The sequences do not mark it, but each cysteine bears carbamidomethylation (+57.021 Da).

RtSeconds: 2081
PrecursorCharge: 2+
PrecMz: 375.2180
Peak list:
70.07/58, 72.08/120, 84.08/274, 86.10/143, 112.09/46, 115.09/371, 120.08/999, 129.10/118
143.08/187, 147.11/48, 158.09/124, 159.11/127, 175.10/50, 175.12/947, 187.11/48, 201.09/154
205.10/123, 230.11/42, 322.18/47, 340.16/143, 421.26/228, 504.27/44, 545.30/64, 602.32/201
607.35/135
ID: AASVVFR (0.98)
Modifications: none
Calculated monoisotopic mass: 748.4232 Da
Precursor error: -2.3 ppm
Explained intensity: 71%
Backbone bonds with an ion: 5 of 6
What each peak is:
175.12: y1
322.18: y2
421.26: y3
607.35: y5
143.08: b2
230.11: b3
158.09: y1-NH3
115.09: a2
159.11: internal SV-CO
187.11: internal SV
72.08: immonium V
112.09: immonium R-NH3
120.08: immonium F

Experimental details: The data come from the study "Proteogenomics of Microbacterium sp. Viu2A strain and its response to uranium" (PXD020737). This sample is of Microbacterium sp. origin. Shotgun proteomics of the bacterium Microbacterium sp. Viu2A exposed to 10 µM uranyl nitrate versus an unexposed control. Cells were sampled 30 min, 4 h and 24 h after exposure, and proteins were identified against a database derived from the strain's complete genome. The sample: strain: Viu2A. Digestion was done with trypsin. MS instrument: Q Exactive HF.